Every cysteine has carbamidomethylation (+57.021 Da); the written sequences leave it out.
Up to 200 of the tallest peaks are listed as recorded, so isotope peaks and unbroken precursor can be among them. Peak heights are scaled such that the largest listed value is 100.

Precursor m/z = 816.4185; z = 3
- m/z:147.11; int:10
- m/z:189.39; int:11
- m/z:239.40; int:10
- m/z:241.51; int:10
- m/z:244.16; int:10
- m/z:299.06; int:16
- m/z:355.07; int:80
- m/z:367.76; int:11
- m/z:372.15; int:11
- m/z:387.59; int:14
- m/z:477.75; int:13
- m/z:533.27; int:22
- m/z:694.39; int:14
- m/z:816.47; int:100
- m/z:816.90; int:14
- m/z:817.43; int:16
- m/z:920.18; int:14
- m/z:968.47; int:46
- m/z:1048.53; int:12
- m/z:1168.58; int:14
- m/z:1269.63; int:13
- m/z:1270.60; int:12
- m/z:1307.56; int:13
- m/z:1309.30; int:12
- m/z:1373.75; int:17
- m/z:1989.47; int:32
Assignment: HKVDTLDQQLTSITNENSYLK (high, 90%)
Mods: none | Share of listed intensity explained: 22% | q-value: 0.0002 | Taxon: Trichoplusia ni | Measured neutral mass: 2446.234 Da | Residues the ladder does not order: H1-L6, D7-Q9, S12-I13, T14-L20
Peak labels: 147.11 y1; 533.27 b9++; 694.39 b6; 968.47 y8; 1168.58 y10; 1269.63 y11

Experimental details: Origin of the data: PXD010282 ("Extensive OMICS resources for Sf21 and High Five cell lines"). Organisms in this study: Spodoptera frugiperda and Trichoplusia ni. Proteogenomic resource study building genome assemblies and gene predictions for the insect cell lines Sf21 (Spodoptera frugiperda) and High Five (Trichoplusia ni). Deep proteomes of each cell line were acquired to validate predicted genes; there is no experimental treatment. Sample conditions: strain: High Five; material: cells; extract: tryptic peptides, high pH reversed-phase prefractionated; method: MaxQuant Andromeda peak list, HCD FTMS. Digestion protease: trypsin. These are deconvoluted peaks, so an ion of higher charge, the precursor included, can appear at its 1+ m/z.